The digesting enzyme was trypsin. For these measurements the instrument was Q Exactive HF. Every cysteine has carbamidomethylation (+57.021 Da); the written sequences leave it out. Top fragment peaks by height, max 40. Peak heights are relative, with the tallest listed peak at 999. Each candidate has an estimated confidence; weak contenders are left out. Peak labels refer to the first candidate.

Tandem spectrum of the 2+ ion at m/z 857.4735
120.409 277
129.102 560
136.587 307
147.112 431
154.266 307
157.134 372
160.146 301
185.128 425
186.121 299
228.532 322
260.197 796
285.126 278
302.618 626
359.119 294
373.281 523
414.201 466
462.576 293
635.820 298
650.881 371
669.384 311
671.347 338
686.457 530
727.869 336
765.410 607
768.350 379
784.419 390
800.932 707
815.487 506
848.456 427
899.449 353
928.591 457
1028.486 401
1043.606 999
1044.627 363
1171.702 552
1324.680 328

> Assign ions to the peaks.
y1 +K 147.112; y2 +L 260.197; y3 +L 373.281; y6 +GKQ 686.457; y7 +E 815.487; y8 +L 928.591; y9 +D 1043.606; y10 +K 1171.702; y11²⁺ +E 650.881; y13²⁺ +ND 765.410; y14²⁺ +A 800.932; b2 +LA 185.128; b4 +ND 414.201; b6 +EK 671.347; b8 +DL 899.449; b9 +E 1028.486; b13²⁺ 727.869; b14²⁺ +L 784.419; y1-H2O 129.102; b7-H2O 768.350; a2 157.134; parent-H2O²⁺ 848.456; internal NDE 359.119

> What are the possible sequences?
LANDEKDLEGKQLLK (near certain)

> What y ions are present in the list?
y1, y2, y3, y6, y7, y8, y9, y10, y11, y13 and y14.

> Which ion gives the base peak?
Assignment for m/z 1043.606: y9, i.e. the last 9 residues (DLEGKQLLK), charge 1+.

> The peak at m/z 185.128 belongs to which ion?
Identity of m/z 185.128: b2 - the first 2 residues (LA), charge 1+.